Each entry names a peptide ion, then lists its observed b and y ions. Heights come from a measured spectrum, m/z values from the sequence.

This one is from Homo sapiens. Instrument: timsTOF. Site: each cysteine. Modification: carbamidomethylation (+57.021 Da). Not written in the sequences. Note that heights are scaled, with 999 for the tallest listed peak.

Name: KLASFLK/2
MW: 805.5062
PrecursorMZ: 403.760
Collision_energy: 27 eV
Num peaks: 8
260.197 311 y2
313.223 163 b3
400.255 244 b4
407.265 218 y3
494.297 259 y4
547.324 244 b5
565.334 999 y5
678.419 333 y6

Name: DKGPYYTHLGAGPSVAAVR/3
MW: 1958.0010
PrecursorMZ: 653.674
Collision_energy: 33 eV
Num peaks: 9
244.129 388 b2
416.262 917 y4
699.415 681 y7
756.436 694 y8
858.447 881 y17 2+
884.495 482 y10
922.494 729 y18 2+
962.437 999 b8
997.579 787 y11

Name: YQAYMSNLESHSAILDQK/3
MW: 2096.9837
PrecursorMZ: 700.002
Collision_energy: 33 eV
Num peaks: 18
275.171 439 y2
292.129 445 b2
363.166 587 b3
390.198 368 y3
503.282 631 y4
564.288 456 y10 2+
677.852 412 y12 2+
721.368 329 y13 2+
774.436 357 y7
786.888 373 y14 2+
858.345 110 b7
868.420 379 y15 2+
903.938 999 y16 2+
911.495 521 y8
912.417 516 b16 2+
967.967 478 y17 2+
998.527 159 y9
1482.632 373 b13

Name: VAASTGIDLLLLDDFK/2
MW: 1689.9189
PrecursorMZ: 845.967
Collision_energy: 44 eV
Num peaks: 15
294.181 572 y2
329.182 413 b4
409.208 420 y3
487.251 65 b6
524.235 999 y4
637.319 811 y5
715.362 253 b8
750.403 442 y6
828.446 608 b9
863.487 275 y7
976.571 507 y8
1091.598 507 y9
1204.682 261 y10
1261.704 463 y11
1362.751 413 y12

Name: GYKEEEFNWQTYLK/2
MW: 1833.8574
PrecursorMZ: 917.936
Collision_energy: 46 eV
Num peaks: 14
349.187 567 b3
423.260 375 y3
478.230 643 b4
524.308 720 y4
607.272 557 b5
652.366 807 y5
736.315 999 b6
838.446 423 y6
952.489 269 y7
997.426 240 b8
1099.557 749 y8
1183.505 86 b9
1357.642 615 y10
1486.685 692 y11

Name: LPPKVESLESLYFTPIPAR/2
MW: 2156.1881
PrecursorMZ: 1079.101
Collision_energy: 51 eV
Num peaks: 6
211.144 999 b2
654.393 629 y6
751.435 740 b7
964.525 517 y8
1080.594 344 b10
1493.800 77 y13

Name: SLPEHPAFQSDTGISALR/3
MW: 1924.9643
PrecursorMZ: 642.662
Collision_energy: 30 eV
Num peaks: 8
559.356 470 y5
616.378 689 y6
681.854 599 y13 2+
717.425 939 y7
832.452 230 y8
863.431 829 y16 2+
879.436 509 b8
919.484 999 y9

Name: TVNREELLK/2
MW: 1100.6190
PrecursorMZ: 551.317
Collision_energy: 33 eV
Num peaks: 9
260.197 492 y2
373.281 225 y3
471.267 387 b4
600.310 395 b5
729.353 999 b6
787.467 205 y6
842.437 759 b7
901.510 399 y7
955.521 546 b8

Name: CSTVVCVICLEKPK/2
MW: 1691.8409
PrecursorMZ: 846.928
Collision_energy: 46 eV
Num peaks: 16
349.118 87 b3
372.261 669 y3
448.186 330 b4
501.303 504 y4
547.254 466 b5
614.387 291 y5
707.285 834 b6
774.418 242 y6
806.354 204 b7
887.502 572 y7
986.570 407 y8
1079.468 514 b9
1146.601 87 y9
1245.669 776 y10
1344.738 999 y11
1445.786 330 y12

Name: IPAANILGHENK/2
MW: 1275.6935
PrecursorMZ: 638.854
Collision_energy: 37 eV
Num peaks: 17
261.156 534 y2
282.181 502 b3
353.218 352 b4
390.198 999 y3
467.261 811 b5
527.257 434 y4
580.345 823 b6
584.279 603 y5
693.429 270 b7
697.363 528 y6
810.447 402 y7
887.510 151 b9
924.490 308 y8
995.527 685 y9
1016.552 270 b10
1066.564 446 y10
1163.617 383 y11